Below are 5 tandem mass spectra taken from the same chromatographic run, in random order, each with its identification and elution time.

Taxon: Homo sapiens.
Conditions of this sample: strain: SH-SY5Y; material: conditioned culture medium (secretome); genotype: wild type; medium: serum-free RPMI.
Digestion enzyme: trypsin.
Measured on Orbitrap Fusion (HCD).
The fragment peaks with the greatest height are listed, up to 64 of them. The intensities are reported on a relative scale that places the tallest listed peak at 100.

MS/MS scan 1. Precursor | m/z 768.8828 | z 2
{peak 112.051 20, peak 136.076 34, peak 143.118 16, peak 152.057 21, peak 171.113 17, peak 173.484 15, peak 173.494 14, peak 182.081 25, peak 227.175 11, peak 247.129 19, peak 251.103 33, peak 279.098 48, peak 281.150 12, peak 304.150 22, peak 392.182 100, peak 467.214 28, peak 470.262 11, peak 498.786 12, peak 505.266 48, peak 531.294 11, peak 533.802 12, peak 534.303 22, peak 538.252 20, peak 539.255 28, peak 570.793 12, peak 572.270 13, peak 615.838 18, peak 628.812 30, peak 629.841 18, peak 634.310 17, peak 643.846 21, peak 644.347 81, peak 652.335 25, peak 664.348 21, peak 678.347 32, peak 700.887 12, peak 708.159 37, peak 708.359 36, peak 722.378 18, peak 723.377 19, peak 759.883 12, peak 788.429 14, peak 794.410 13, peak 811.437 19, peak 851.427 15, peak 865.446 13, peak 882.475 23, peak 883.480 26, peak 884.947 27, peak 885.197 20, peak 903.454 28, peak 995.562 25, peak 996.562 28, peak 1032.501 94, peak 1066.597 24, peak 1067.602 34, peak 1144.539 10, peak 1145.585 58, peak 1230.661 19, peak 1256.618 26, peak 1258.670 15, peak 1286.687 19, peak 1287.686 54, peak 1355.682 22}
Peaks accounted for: 182.081 = y(1) +Y; 281.150 = y(2) +V; 531.294 = y(4) +HL; 788.429 = y(7) +GTV; 903.454 = y(8) +D; 1032.501 = y(9) +E; 1145.585 = y(10) +I; 1258.670 = y(11) +L; 629.841 = y(11)^2; 279.098 = b(2) +DY; 392.182 = b(3) +L; 505.266 = b(4) +I; 634.310 = b(5) +E; 572.270 = b(10)^2; 1256.618 = b(11) +L; 628.812 = b(11)^2; 1355.682 = b(12) +V; 678.347 = b(12)^2; 251.103 = a(2); 759.883 = p-18^2; 227.175 = internal-LI; 136.076 = Y immonium
Plausible peptides:
1) DYLIEDGTVHLVY	high
RT: 43.4 min

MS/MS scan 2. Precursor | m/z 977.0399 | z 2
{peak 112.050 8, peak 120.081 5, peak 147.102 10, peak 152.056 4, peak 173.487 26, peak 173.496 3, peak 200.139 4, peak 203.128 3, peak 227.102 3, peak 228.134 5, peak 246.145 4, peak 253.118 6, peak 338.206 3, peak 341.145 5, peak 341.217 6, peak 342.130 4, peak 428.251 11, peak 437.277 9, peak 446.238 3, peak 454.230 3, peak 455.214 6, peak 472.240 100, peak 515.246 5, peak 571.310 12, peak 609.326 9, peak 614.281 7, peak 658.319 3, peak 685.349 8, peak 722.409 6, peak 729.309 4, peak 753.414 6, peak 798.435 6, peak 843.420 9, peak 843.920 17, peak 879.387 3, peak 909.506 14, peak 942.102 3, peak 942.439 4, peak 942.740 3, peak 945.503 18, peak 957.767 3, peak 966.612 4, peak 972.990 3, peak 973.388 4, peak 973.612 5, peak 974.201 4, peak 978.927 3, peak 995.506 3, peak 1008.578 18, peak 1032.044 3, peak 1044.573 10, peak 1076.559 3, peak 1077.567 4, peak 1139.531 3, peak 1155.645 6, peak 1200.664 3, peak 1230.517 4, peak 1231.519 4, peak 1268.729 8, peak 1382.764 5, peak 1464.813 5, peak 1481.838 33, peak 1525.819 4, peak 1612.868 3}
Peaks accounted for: 246.145 = y(2) +NL; 472.240 = y(4) +PE; 571.310 = y(5) +V; 685.349 = y(6) +N; 798.435 = y(7) +L; 945.503 = y(8) +F; 1044.573 = y(9) +V; 1200.664 = y(11) +GV; 1525.819 = y(14) +PDL; 1612.868 = y(15) +S; 228.134 = b(2) +NL; 341.217 = b(3) +I; 428.251 = b(4) +S; 753.414 = b(7) +PDL; 909.506 = b(9) +GV; 1008.578 = b(10) +V; 1155.645 = b(11) +F; 1268.729 = b(12) +L; 1382.764 = b(13) +N; 1481.838 = b(14) +V; 454.230 = y(4)-18; 455.214 = y(4)-17; 1464.813 = b(14)-17; 200.139 = a(2); 227.102 = internal-PE; 341.145 = internal-PEN; 120.081 = F immonium
Plausible peptides:
1) NLISPDLGVVFLNVPENL	high
RT: 62.7 min

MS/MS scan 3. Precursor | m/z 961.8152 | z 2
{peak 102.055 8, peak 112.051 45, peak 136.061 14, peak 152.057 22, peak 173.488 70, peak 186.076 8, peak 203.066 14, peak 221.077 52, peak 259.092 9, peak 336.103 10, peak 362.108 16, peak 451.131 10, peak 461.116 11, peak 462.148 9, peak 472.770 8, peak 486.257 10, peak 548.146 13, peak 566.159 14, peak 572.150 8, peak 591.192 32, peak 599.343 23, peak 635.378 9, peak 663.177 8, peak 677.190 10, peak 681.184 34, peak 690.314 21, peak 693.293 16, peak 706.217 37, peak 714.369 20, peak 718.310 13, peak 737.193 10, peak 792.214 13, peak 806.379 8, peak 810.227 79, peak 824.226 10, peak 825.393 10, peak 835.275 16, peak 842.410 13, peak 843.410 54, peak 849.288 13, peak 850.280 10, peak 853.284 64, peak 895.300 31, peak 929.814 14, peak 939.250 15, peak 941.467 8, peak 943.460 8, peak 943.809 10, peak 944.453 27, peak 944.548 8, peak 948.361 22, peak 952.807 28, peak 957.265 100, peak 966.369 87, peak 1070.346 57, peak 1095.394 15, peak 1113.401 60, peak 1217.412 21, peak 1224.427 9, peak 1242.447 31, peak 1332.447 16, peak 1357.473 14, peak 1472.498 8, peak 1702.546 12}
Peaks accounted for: 221.077 = y(2) +SD; 336.103 = y(3) +D; 451.131 = y(4) +D; 566.159 = y(5) +D; 681.184 = y(6) +D; 810.227 = y(7) +E; 957.265 = y(8) +M[Oxidation]; 1070.346 = y(9) +L; 1217.412 = y(10) +F; 1332.447 = y(11) +D; 203.066 = b(2) +DS; 462.148 = b(5) +GSD; 591.192 = b(6) +E; 706.217 = b(7) +D; 853.284 = b(8) +F; 966.369 = b(9) +L; 1113.401 = b(10) +M[Oxidation]; 1242.447 = b(11) +E; 1357.473 = b(12) +D; 1472.498 = b(13) +D; 1702.546 = b(15) +DD; 548.146 = y(5)-18; 663.177 = y(6)-18; 792.214 = y(7)-18; 939.250 = y(8)-18; 835.275 = b(8)-18; 948.361 = b(9)-18; 1095.394 = b(10)-18; 1224.427 = b(11)-18; 929.814 = p-64^2; 952.807 = p-18^2; 461.116 = internal-DDDD; 102.055 = E immonium
Plausible peptides:
1) DSGSDEDFLM[Oxidation]EDDDDSD	high
RT: 31.0 min

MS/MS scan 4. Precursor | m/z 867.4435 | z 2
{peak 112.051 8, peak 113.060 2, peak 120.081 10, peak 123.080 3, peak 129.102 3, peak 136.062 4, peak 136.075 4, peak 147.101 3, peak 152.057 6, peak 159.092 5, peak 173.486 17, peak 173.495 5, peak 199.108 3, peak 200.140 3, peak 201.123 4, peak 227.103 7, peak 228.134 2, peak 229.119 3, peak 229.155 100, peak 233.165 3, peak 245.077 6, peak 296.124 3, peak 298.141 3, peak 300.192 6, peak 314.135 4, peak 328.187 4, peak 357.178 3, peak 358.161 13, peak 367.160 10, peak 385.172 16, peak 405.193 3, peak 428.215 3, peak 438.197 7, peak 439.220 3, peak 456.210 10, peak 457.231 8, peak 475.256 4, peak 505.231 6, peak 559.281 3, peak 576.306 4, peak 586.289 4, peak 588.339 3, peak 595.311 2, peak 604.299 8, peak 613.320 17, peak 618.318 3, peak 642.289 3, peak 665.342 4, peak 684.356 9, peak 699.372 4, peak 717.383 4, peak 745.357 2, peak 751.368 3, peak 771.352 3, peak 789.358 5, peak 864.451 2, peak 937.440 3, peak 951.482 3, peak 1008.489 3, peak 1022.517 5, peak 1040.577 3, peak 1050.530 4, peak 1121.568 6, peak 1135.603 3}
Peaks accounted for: 229.155 = y(2) +PL; 300.192 = y(3) +A; 613.320 = y(6) +PES; 684.356 = y(7) +A; 245.077 = b(2) +ED; 358.161 = b(3) +L; 457.231 = b(4) +V; 604.299 = b(5) +F; 717.383 = b(6) +I; 864.451 = b(7) +F; 1050.530 = b(8) +W; 1121.568 = b(9) +A; 595.311 = y(6)-18; 439.220 = b(4)-18; 586.289 = b(5)-18; 699.372 = b(6)-18; 576.306 = a(5); 199.108 = internal-PE-28; 201.123 = internal-DL-28; 227.103 = internal-PE; 229.119 = internal-DL; 296.124 = internal-PES-18; 298.141 = internal-APE; 314.135 = internal-PES; 328.187 = internal-DLV; 385.172 = internal-APES; 405.193 = internal-FWA; 475.256 = internal-DLVF; 120.081 = F immonium; 159.092 = W immonium
Plausible peptides:
1) EDLVFIFWAPESAPL	high
RT: 66.5 min

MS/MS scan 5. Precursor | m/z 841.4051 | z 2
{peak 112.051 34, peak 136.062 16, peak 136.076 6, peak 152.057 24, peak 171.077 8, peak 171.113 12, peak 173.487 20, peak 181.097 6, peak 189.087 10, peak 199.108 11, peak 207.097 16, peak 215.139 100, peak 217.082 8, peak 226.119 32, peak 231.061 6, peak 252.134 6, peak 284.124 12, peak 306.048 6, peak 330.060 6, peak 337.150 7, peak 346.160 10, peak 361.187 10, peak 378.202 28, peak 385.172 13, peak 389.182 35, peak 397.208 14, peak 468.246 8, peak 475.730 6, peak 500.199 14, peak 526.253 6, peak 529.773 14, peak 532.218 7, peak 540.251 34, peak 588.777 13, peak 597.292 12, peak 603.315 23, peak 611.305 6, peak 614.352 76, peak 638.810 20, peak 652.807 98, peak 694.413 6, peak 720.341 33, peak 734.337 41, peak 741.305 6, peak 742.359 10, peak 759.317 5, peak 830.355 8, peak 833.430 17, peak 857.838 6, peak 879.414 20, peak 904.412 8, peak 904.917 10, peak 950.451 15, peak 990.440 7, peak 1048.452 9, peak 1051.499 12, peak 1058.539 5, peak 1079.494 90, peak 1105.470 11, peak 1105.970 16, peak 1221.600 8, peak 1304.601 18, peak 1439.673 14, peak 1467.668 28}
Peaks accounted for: 215.139 = y(2) +PV; 378.202 = y(3) +Y; 603.315 = y(5) +PQ; 532.218 = b(4); 742.359 = b(6) +PI; 879.414 = b(7) +H; 950.451 = b(8) +A; 475.730 = b(8)^2; 1079.494 = b(9) +E; 540.251 = b(9)^2; 588.777 = b(10)^2 +P; 1304.601 = b(11) +Q; 652.807 = b(11)^2; 1467.668 = b(12) +Y; 734.337 = b(12)^2; 1051.499 = a(9); 1439.673 = a(12); 226.119 = internal-PQ; 389.182 = internal-PQY; 136.076 = Y immonium
Plausible peptides:
1) MDERPIHAEPQYPV	high
RT: 25.0 min